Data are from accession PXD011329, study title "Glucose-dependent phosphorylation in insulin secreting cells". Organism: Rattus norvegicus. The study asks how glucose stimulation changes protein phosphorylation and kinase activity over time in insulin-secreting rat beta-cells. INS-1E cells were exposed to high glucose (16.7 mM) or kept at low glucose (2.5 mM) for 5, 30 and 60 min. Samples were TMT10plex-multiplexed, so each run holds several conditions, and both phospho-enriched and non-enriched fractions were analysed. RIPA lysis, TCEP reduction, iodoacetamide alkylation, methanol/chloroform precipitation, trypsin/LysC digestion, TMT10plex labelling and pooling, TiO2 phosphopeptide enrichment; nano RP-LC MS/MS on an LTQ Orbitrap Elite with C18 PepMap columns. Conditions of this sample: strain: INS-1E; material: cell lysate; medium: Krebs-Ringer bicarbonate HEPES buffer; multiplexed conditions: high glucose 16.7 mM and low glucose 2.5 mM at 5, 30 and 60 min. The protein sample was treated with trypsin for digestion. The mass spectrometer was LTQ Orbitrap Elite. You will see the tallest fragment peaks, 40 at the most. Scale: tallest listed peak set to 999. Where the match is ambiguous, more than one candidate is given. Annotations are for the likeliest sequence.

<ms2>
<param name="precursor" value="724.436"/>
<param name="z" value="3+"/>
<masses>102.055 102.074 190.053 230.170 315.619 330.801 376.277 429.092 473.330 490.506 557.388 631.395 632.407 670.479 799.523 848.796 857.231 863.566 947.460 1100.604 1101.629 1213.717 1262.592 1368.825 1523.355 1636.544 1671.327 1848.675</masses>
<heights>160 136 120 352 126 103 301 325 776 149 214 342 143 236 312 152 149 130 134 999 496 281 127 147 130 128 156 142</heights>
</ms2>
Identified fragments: 376.277 [y1 +K[+229.1629]]; 473.330 [y2 +P]; 631.395 [y4 +GT]; 557.388 [b3 +[+229.1629]-IIT]; 670.479 [b4 +L]; 799.523 [b5 +E]; 1100.604 [b8 +EGD]; 102.055 [imm(E)]; 230.170 [cleaved tag]
Putative IDs:
- [+229.1629]-IITLEEGDLILTGTPK[+229.1629]	0.90
Molecular formula: C93[13C]8H173N19[15N]2O30; Bonds covered: 7 of 15; From protein: Oxaloacetate tautomerase FAHD1, mitochondrial (Fahd1, Q6AYQ8); Measured neutral mass: 2170.286 Da